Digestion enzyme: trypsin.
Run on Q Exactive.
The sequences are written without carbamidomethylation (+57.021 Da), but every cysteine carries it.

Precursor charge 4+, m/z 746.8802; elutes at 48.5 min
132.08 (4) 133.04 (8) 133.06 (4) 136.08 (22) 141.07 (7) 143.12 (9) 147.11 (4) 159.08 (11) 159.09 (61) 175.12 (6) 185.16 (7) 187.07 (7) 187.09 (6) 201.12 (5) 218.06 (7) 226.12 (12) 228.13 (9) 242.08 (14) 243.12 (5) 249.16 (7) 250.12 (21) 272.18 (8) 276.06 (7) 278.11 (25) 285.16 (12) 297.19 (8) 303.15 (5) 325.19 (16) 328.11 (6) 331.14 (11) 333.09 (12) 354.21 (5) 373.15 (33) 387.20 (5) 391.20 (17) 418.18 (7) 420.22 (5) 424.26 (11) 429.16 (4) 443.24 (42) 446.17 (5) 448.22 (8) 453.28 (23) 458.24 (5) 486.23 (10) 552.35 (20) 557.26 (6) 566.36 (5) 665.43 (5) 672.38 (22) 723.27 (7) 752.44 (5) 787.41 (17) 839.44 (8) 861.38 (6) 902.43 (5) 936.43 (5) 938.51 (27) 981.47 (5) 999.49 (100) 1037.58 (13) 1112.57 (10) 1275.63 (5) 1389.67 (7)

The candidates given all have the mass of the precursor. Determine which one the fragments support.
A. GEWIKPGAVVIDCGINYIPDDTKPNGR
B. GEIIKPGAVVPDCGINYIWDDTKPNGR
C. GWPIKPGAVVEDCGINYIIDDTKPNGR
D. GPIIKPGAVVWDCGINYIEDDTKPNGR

Answer: A
Series b and y, matched ions: 16 for A, 6 for B, 5 for C and 6 for D.

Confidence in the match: confident
Fragment assignments: y1 at 175.12, y4 at 443.24, y6 at 672.38, y7 at 787.41, y8 at 902.43, y9 at 999.49, y10 at 1112.57, y11 at 1275.63, y12 at 1389.67, b2 at 187.07, b3 at 373.15, b4 at 486.23, b8 at 839.44, b8(2+) at 420.22, b9 at 938.51, b10 at 1037.58, y9-H2O at 981.47, a2 at 159.08, a4 at 458.24, internal-CG at 218.06, internal-PGA at 226.12, internal-IN at 228.13, internal-NY-CO at 250.12, internal-DC at 276.06, internal-NY at 278.11, internal-GIN at 285.16, internal-PGAV at 325.19, internal-PDD at 328.11, internal-CGI at 331.14, internal-DCG at 333.09, internal-KPGA at 354.21, internal-INY at 391.20, internal-PGAVV at 424.26, internal-PDDT at 429.16, internal-IDCG at 446.17, internal-GINY at 448.22, internal-PDDTK at 557.26, immonium C(cam) at 133.04, immonium Y at 136.08, immonium W at 159.09